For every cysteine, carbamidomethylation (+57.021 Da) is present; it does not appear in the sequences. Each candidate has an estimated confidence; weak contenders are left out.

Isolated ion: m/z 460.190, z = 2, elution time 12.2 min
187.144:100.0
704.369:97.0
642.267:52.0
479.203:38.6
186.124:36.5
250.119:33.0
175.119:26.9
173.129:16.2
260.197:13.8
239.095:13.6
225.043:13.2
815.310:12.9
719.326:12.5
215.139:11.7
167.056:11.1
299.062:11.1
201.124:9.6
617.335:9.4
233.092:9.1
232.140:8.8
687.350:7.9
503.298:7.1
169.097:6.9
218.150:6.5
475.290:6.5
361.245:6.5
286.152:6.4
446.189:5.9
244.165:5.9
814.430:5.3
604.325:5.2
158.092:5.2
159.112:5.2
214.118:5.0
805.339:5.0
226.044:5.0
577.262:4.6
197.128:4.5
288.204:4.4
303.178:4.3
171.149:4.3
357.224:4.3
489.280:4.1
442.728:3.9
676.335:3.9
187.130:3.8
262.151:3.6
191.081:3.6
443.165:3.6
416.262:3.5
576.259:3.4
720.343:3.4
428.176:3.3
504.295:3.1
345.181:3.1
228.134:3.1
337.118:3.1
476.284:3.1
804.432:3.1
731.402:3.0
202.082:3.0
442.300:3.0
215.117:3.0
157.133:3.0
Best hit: NYYGCSR 98%
Mods: only the fixed ones | Elemental formula: C38H54N12O13S | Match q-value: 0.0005 | Precursor neutral mass: 918.365 Da | Residues the ladder does not order: N1-Y2, G4-C5
Fragment matches:
175.119,y_1
262.151,y_2
479.203,y_4
642.267,y_5
158.092,y_1-17
250.119,a_2

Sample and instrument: The sample under study is from Nicotiana benthamiana. Experimental condition: material: leaf. Peptides were generated by digestion with trypsin. These are HCD spectra acquired on Q Exactive.